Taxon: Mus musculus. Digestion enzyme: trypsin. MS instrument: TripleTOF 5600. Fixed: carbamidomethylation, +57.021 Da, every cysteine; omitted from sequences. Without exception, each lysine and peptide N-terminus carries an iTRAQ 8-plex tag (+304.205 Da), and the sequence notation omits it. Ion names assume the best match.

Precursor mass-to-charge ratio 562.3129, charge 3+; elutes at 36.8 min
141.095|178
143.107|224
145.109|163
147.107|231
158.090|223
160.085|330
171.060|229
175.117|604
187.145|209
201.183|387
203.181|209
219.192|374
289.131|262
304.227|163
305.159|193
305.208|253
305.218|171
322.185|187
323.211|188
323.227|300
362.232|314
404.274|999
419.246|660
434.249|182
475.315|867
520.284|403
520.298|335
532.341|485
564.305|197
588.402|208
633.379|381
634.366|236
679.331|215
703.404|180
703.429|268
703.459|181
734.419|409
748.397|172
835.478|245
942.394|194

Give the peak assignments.
158.090: y1-NH3, 175.117: y1, 289.131: y2-NH3, 404.274: b1, 419.246: y3, 475.315: b2, 520.298: y4, 588.402: b3, 633.379: y5, 703.429: b4, 734.419: y6, 835.478: y7

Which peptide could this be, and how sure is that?
VALDM(ox)TTLTIMR - 99%

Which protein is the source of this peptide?
26S proteasome regulatory subunit 10B (Psmc6, P62334), residues 98 to 109.

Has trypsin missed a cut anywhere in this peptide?
The peptide contains none.